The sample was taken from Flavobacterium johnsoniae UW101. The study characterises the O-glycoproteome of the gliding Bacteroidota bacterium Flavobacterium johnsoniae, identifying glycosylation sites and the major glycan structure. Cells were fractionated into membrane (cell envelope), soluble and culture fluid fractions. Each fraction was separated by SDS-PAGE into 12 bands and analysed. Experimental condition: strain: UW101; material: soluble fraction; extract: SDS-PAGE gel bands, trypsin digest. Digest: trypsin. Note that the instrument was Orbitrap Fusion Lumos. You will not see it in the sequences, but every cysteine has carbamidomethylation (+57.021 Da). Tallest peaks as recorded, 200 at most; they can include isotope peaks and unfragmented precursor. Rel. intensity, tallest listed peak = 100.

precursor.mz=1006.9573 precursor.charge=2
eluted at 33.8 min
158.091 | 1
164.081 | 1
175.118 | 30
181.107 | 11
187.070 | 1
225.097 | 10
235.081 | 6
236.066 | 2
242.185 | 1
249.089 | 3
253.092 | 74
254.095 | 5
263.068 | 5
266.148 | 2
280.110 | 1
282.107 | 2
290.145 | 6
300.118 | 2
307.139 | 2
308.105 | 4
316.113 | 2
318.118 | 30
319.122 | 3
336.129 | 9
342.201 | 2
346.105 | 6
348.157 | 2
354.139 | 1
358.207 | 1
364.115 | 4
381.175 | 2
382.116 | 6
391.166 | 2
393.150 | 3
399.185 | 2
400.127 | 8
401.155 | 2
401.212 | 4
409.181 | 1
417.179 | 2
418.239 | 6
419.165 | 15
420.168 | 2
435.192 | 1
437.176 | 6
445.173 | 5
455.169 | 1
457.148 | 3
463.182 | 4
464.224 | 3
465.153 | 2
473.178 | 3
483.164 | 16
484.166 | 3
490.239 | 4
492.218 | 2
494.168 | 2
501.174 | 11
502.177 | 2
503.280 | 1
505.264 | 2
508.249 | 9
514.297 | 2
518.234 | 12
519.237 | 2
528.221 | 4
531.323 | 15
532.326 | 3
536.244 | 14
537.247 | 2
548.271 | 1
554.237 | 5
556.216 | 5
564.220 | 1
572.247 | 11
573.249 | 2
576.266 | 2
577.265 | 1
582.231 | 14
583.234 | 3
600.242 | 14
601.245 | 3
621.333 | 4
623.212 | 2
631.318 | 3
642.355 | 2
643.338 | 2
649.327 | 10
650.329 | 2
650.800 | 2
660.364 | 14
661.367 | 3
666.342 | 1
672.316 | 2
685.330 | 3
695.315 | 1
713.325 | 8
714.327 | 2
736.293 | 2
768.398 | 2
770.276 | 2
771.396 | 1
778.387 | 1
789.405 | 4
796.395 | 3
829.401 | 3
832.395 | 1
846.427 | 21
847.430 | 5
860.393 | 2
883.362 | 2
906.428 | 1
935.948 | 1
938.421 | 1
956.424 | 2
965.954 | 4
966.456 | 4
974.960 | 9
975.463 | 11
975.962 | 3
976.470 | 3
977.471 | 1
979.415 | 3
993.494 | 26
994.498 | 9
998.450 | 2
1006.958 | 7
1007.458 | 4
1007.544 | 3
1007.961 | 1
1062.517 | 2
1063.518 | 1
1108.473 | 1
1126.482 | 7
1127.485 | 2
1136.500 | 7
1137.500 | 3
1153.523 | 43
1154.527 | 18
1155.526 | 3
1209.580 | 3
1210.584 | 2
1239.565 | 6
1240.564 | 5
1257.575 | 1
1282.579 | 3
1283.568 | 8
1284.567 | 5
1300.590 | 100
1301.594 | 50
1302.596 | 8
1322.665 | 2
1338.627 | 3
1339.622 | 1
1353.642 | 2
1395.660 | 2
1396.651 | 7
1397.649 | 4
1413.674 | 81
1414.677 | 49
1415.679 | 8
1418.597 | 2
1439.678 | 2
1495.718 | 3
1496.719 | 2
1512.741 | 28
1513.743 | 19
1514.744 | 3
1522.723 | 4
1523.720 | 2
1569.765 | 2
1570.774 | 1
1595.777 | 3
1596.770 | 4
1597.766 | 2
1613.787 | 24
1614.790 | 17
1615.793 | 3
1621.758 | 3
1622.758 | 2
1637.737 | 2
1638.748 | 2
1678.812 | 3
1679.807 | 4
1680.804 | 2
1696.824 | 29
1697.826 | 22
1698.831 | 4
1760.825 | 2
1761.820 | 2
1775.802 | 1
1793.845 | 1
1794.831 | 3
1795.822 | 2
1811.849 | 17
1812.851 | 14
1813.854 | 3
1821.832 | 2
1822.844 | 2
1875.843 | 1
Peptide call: HDM[Oxidation]TVIFCFGEELKDR
ID confidence: 98%
PTMs: oxidation on M3; Molecular formula: C87H133N23O28S2; Share of listed intensity explained: 80%; Cleavages seen: 15 of 15; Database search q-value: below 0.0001; Source protein: Triosephosphate isomerase (tpiA, A5FE44); Protein positions: 119-134; Organism: Flavobacterium johnsoniae; Neutral mass: 2011.900 Da
Peak labels: y10 1300.590, y11 1413.674, b2 253.092, y10+i 1301.594, y11+i 1414.677, y9 1153.523, y1 175.118, y14-CH4SO 1696.824, y12 1512.741, y8 993.494, y13 1613.787, y14-CH4SO+i 1697.826, y7 846.427, y12+i 1513.743, y9+i 1154.527, y15-CH4SO 1811.849, y13+i 1614.790, b4-H2O 483.164, y4 531.323, b5 600.242, y5 660.364, b5-H2O 582.231, b5-CH4SO 536.244, y15-CH4SO+i 1812.851, b4 501.174, a5 572.247, parent-CH4SO(2+)+i 975.463, b6-CH4SO 649.327, a2 225.097, b3-CH4SO 336.129, y8+i 994.498, parent-CH4SO(2+) 974.960, b3 400.127, y10-NH3 1283.568, y10+2i 1302.596, y11+2i 1415.679, b6 713.325, y9-NH3 1136.500, y11-NH3 1396.651, parent(2+) 1006.958, b3-H2O 382.116, y3 418.239, b4-CH4SO 437.176, b2-H2O 235.081, internal-DM[Oxidation]T-H2O 346.105, y2 290.145, y7+i 847.430, b2+i 254.095, y10-NH3+i 1284.567, internal-DM[Oxidation] 263.068, parent(2+)+i 1007.458, y13-NH3 1596.770, internal-DM[Oxidation]T 364.115, y14-CH4SO+2i 1698.831, y6 789.405, internal-DM[Oxidation]TV 463.182, y11-NH3+i 1397.649, internal-FC 308.105, y3-NH3 401.212, a6 685.330, y7-NH3 829.401, parent-CH4SO(2+)+2i 975.962, parent-CH4SO(2+)+3i 976.470, y5+i 661.367, b7-CH4SO 796.395, y12-NH3 1495.718, a4 473.178, y13+2i 1615.793, b5+i 601.245, y10-H2O 1282.579, y15-CH4SO+2i 1813.854, b5-H2O+i 583.234, y9+2i 1155.526, y9-NH3+i 1137.500, y12+2i 1514.744, y13-H2O 1595.777, y4+i 532.326, b4-H2O+i 484.166, internal-M[Oxidation]T 249.089, y4-NH3 514.297, b7 860.393, y14 1760.825, internal-M[Oxidation]TV 348.157, a5+i 573.249, y5-NH3 643.338, y13-NH3+i 1597.766, y14+i 1761.820, internal-GEE 316.113, y5-H2O 642.355, b6+i 714.327, b5-CH4SO+i 537.247, y11-H2O 1395.660, b12-CH4SO 1418.597, parent-NH3(2+) 998.450, y12-NH3+i 1496.719, b6-CH4SO+i 650.329, internal-CFGE 494.168, b4+i 502.177, y10(2+) 650.800, b8-CH4SO 956.424, y15 1875.843, parent(2+)+2i 1007.961, b6-H2O 695.315, internal-FCF 455.169, internal-FC-CO 280.110, internal-GE 187.070, y15-CH4SO(2+) 906.428, y15(2+) 938.421, y1-NH3 158.091, a7 832.395, y6-H2O 771.396, internal-LK 242.185